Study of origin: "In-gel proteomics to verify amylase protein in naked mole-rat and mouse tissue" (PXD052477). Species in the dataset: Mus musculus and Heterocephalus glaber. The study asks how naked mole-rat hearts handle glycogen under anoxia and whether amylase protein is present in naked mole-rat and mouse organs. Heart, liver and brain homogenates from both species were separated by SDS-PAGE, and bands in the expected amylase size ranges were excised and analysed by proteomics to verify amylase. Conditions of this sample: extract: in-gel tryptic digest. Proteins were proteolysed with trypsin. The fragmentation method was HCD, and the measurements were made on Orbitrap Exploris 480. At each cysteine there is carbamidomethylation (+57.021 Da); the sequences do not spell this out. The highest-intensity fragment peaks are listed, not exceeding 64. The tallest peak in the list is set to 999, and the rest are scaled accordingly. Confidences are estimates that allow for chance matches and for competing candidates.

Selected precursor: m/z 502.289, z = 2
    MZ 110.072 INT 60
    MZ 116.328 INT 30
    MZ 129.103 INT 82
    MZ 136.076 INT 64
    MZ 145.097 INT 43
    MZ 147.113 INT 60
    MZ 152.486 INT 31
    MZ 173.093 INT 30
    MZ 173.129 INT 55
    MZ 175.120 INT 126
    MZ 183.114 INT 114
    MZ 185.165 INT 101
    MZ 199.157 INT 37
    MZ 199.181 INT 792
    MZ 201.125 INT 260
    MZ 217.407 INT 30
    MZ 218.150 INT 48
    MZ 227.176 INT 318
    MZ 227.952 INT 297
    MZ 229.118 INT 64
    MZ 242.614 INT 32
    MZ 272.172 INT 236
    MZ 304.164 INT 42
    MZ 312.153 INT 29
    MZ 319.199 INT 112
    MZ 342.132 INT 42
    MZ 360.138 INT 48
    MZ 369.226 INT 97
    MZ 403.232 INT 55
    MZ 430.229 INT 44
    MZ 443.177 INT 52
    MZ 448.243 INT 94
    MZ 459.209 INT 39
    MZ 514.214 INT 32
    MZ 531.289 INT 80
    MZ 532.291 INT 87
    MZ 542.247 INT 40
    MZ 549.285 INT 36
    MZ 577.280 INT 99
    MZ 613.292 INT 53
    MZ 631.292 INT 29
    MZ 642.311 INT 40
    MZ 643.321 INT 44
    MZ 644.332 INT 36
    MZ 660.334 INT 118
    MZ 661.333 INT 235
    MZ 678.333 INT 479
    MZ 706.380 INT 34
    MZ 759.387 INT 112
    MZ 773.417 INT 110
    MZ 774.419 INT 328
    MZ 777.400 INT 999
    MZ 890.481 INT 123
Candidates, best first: {"LIVTEETAK": 0.99}
Chemical formula: C44H78N10O16
Calculated monoisotopic mass: 1002.5597 Da
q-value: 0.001
Source protein: Phenylalanine--tRNA ligase beta subunit (FARSB, G5BGY3)
Location: 108-116
Protein's organism: Heterocephalus glaber
Neutral mass: 1002.563 Da
Fragment assignments: y1-H2O at 129.103 | internal TA-CO at 145.097 | y1 at 147.113 | internal TA at 173.093 | a2 at 199.181 | y2-NH3 at 201.125 | y2 at 218.150 | b2 at 227.176 | y3 at 319.199 | internal TEE-H2O at 342.132 | internal TEE at 360.138 | y4-H2O at 430.229 | y4 at 448.243 | internal VTEE at 459.209 | y5 at 577.280 | y6 at 678.333 | y7-H2O at 759.387 | y7 at 777.400 | y8 at 890.481
Likely also present: EVLEQVER [z=2] - y1 at 175.120 | b2 at 229.118 | y2 at 304.164 | y3 at 403.232 | y4 at 531.289 | y5 at 660.334 | y6 at 773.417